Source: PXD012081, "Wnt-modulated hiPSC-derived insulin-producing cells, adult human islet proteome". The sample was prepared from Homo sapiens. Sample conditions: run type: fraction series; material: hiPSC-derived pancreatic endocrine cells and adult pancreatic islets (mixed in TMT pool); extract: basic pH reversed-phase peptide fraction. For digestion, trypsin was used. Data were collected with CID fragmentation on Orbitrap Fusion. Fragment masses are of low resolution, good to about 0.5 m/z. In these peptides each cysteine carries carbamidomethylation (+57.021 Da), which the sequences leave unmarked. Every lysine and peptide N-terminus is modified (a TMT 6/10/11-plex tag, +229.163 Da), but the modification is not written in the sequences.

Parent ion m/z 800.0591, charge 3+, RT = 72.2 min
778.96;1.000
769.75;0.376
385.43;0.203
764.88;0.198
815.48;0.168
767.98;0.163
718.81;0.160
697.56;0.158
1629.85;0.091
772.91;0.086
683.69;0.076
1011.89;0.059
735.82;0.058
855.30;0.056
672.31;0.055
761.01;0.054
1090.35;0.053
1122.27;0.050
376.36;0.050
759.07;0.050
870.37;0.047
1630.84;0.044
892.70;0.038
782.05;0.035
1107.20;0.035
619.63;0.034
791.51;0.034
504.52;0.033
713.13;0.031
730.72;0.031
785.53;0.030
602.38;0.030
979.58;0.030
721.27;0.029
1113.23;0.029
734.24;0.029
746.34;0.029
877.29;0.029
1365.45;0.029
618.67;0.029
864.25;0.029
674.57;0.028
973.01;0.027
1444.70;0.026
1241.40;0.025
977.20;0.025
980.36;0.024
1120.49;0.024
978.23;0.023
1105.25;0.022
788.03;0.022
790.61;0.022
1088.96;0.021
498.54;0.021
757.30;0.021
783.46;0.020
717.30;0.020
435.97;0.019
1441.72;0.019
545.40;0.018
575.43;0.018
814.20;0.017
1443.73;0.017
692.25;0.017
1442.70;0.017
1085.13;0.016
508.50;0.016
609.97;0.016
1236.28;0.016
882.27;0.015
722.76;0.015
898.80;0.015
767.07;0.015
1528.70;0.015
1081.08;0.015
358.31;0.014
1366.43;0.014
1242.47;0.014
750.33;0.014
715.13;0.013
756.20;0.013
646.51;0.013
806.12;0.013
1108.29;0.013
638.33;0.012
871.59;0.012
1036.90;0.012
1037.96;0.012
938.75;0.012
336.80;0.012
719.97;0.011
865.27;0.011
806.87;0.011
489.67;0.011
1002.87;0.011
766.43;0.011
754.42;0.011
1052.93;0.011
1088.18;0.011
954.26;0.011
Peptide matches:
1. DAWQM(ox)TEEEYTPPAGAK	very strong
Modified residues: oxidation on M5
Elemental formula: C100[13C]8H162N22[15N]2O35S
Precursor error: -0.4 ppm
Explained intensity: 30%
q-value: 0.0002
Fragment assignments:
y1: 376.36
y6++: 385.43
y3: 504.52
b3: 602.38
b8++: 618.67
y5: 672.31
b10++: 764.88
y6: 769.75
b11++: 815.48
y7: 870.37
b5: 877.29
b16++: 1011.89
b9: 1365.45
b9 iso1: 1366.43
b11: 1629.85
b11 iso1: 1630.84